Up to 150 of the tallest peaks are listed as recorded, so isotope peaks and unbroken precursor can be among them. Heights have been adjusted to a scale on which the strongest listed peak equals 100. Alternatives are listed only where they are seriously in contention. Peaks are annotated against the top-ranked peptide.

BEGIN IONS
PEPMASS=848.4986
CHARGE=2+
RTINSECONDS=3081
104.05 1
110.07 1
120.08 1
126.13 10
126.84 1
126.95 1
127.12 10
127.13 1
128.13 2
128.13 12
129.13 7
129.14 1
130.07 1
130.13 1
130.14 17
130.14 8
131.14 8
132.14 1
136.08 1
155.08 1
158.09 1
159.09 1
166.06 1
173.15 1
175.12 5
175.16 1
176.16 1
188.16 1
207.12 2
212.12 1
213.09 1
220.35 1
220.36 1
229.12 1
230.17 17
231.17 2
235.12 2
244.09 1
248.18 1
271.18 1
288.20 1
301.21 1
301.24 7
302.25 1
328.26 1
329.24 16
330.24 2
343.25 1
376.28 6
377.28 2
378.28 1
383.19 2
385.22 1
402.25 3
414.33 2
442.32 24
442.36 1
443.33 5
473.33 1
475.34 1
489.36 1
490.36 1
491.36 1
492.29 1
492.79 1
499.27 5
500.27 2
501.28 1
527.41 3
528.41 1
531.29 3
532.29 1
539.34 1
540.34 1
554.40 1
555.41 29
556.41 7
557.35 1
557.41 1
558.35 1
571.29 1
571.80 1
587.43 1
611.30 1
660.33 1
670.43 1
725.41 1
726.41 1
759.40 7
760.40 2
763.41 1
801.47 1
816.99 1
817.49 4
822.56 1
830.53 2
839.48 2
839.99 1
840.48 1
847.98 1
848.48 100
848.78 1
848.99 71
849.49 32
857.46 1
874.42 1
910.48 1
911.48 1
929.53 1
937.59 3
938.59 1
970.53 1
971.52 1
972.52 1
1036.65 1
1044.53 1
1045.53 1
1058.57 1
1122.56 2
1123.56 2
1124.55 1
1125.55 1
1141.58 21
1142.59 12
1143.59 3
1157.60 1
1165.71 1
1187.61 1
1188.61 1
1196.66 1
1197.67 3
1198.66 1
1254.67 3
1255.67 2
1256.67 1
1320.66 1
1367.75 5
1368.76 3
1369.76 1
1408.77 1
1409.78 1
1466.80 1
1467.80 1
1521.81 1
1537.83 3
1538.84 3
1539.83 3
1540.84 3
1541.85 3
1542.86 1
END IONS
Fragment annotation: 126.13 [reporter]; 127.12 [reporter]; 127.13 [reporter]; 128.13 [reporter]; 128.13 [reporter]; 129.13 [reporter]; 129.14 [reporter]; 130.13 [reporter]; 130.14 [reporter]; 130.14 [reporter]; 131.14 [reporter]; 132.14 [reporter iso1]; 155.08 [int. PG]; 158.09 [y1-NH3]; 175.12 [y1]; 229.12 [int. LD]; 230.17 [intact tag]; 231.17 [intact tag iso1]; 244.09 [int. EN]; 271.18 [y2-NH3]; 288.20 [y2]; 301.24 [a1]; 302.25 [a1 iso1]; 329.24 [b1]; 330.24 [b1 iso1]; 383.19 [int. PGLD]; 385.22 [y3-NH3]; 402.25 [y3]; 414.33 [a2]; 442.32 [b2]; 443.33 [b2 iso1]; 527.41 [a3]; 528.41 [a3 iso1]; 531.29 [y4]; 532.29 [y4 iso1]; 555.41 [b3]; 556.41 [b3 iso1]; 557.41 [b3 iso2]; 571.29 [y10^2]; 571.80 [y10^2 iso1]; 611.30 [int. PGLDVE]; 660.33 [y5]; 759.40 [y6]; 760.40 [y6 iso1]; 822.56 [b6]; 874.42 [y7]; 937.59 [b7]; 938.59 [b7 iso1]; 1036.65 [b8]; 1044.53 [y9]; 1045.53 [y9 iso1]; 1124.55 [y10-NH3]; 1125.55 [y10-NH3 iso1]; 1141.58 [y10]; 1142.59 [y10 iso1]; 1143.59 [y10 iso2]; 1165.71 [b9]; 1254.67 [y11]; 1255.67 [y11 iso1]; 1256.67 [y11 iso2]; 1367.75 [y12]; 1368.76 [y12 iso1]; 1369.76 [y12 iso2]; 1408.77 [b11]; 1409.78 [b11 iso1]
Putative peptide: [TMT6plex]-VLIPGLDVEENIR (confidence 99%)
Modified residues: a TMT 6/10/11-plex tag on the N-terminus
Calculated monoisotopic mass: 1694.9770 Da
Precursor error: +3.3 ppm
Cleavages seen: 11 of 12

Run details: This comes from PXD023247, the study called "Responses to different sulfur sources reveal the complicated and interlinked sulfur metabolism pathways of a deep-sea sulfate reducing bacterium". The biological material was derived from Oceanidesulfovibrio marinus. The sample: run type: fraction series; strain: CS1; material: cells. Protein digestion was performed with trypsin. Measured on Q Exactive Plus (HCD).